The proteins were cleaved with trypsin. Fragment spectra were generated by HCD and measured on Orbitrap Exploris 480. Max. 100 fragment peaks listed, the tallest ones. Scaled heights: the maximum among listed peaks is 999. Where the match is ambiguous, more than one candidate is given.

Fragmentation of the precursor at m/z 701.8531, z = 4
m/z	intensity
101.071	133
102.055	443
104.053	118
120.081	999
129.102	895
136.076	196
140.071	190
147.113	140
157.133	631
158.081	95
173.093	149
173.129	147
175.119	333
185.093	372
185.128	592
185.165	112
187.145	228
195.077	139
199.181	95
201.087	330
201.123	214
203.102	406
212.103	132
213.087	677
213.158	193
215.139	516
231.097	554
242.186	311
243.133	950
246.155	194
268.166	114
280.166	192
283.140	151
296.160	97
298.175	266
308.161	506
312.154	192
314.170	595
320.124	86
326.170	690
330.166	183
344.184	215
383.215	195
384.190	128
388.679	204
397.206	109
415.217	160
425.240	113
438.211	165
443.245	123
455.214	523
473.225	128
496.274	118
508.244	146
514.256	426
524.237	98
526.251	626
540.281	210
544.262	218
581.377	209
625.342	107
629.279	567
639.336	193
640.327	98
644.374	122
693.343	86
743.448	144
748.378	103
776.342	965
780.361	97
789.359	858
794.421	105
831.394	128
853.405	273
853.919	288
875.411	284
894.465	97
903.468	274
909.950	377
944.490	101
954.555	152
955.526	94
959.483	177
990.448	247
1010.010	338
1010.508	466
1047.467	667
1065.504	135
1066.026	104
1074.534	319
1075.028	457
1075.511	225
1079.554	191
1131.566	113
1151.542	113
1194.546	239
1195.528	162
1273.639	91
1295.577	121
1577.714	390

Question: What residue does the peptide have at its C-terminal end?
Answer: R = arginine.

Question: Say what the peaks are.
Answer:
175.119	y1
246.155	y2
383.215	y3
514.256	y4
629.279	y5
776.342	y6
388.679	y6++
875.411	y7
438.211	y7++
990.448	y8
1047.467	y9
524.237	y9++
1194.546	y10
1295.577	y11
1577.714	y14
789.359	y14++
853.405	y15++
909.950	y16++
959.483	y17++
1010.010	y18++
1074.534	y19++
231.097	b2
344.184	b3
473.225	b4
544.262	b5
780.361	y14-H2O++
1066.026	y19-NH3++
213.087	b2-H2O
326.170	b3-H2O
455.214	b4-H2O
526.251	b5-H2O
639.336	b6-H2O
1079.554	b20-H2O++
102.055	a1
203.102	a2
157.133	internal-AI-CO
173.093	internal-EA-CO
173.129	internal-TV-CO
185.128	internal-AI
185.165	internal-VL-CO
187.145	internal-TI-CO
201.087	internal-EA
201.123	internal-TV
213.158	internal-VL
215.139	internal-TI
242.186	internal-LK
243.133	internal-IE
283.140	internal-PGQ
296.160	internal-IEA-H2O
312.154	internal-ETV-H2O
314.170	internal-IEA
320.124	internal-FGD
330.166	internal-ETV
384.190	internal-PGQT
415.217	internal-TIEA
101.071	imm Q
104.053	imm M
120.081	imm F
1010.508	y18++ isotope
1075.028	y19++ isotope

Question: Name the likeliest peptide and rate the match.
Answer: ETIEAIETVLKPGQTFGDVFDMHAR 0.99

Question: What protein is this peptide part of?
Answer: Xaa-Pro dipeptidase (RL3466, Q1MDM3, Rhizobium johnstonii), residues 271 to 295 (not unique: other genes encoding it, 10).

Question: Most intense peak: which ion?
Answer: The peak at m/z 120.081 is assigned to imm F, which represents the immonium ion of phenylalanine.

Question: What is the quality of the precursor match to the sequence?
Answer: The calculated m/z is 701.8535, so the error is -0.6 ppm.